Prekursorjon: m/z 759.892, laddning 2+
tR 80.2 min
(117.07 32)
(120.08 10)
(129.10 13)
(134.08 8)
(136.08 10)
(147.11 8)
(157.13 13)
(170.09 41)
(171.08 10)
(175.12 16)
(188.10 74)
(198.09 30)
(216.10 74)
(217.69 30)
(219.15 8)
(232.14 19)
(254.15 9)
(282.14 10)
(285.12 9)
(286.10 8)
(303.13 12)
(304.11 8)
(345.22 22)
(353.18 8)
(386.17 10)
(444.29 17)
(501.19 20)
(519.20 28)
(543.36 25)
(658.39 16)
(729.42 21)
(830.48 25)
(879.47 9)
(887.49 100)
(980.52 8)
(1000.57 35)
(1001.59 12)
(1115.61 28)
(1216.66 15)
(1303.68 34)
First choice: (cam)-SASTDLGTADVVLGR (prob. 70%)
Assigned peaks:
a1	117.07
y1	175.12
a2	188.10
b2-18	198.09
b2	216.10
y2	232.14
b3-18	285.12
int. STD-18	286.10
b3	303.13
int. STD	304.11
y3	345.22
b4-18	386.17
y4	444.29
b5-18	501.19
b5	519.20
y5	543.36
y6	658.39
y7	729.42
y8	830.48
y9	887.49
y10	1000.57
y11	1115.61
y12	1216.66
y13	1303.68

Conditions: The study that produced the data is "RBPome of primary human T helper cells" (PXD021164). The sample analysed here came from Homo sapiens. Experimental condition: material: CD4+ T helper cells (TH0 culture); treatment: UV crosslinking; extract: oligo-dT RNA interactome capture eluate, RNase treated. Proteins were digested with trypsin. Note that the data were acquired on Q Exactive HF with HCD fragmentation.